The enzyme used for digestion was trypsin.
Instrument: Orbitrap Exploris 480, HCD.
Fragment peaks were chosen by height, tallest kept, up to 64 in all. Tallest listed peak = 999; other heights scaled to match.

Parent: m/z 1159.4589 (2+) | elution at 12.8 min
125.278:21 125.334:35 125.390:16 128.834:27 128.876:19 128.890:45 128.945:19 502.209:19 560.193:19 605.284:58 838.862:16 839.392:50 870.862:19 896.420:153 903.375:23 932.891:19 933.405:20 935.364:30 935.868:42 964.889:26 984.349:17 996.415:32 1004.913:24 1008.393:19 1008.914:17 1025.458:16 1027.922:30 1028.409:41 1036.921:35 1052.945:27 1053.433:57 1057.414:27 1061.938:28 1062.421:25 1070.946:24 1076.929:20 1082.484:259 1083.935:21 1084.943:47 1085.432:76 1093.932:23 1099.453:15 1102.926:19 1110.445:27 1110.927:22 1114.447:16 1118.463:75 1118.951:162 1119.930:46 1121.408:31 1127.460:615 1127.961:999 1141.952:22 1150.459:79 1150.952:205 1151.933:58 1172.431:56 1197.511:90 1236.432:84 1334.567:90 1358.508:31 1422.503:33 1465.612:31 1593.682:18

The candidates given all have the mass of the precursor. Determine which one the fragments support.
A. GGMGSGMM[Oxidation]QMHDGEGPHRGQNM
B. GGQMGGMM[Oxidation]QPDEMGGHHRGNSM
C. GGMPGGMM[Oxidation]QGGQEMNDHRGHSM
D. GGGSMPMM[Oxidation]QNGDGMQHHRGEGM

Option A. For the b and y ions, the match counts are 20 for A, 1 for B, 2 for C and 3 for D.

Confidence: 0.95
Ion assignments: 560.193 is b7-H2O, 605.284 is y5, 838.862 is y15-CH4SO++, 839.392 is y7, 870.862 is y15++, 896.420 is y8, 932.891 is y17-CH4SO++, 935.364 is b18++, 935.868 is b18++ isotope, 964.889 is y17++, 984.349 is b10, 1004.913 is y19-CH4SO++, 1008.393 is y18++, 1025.458 is y9, 1027.922 is b20++, 1028.409 is y19-NH3++, 1036.921 is y19++, 1082.484 is y10, 1084.943 is b21++, 1093.932 is y20-NH3++, 1121.408 is b11, 1127.460 is parent-CH4SO++, 1127.961 is parent-CH4SO++ isotope, 1150.459 is parent-H2O++, 1150.952 is parent-NH3++, 1172.431 is b12-CH4SO, 1197.511 is y11, 1236.432 is b12, 1334.567 is y12, 1422.503 is b14, 1465.612 is y13, 1593.682 is y14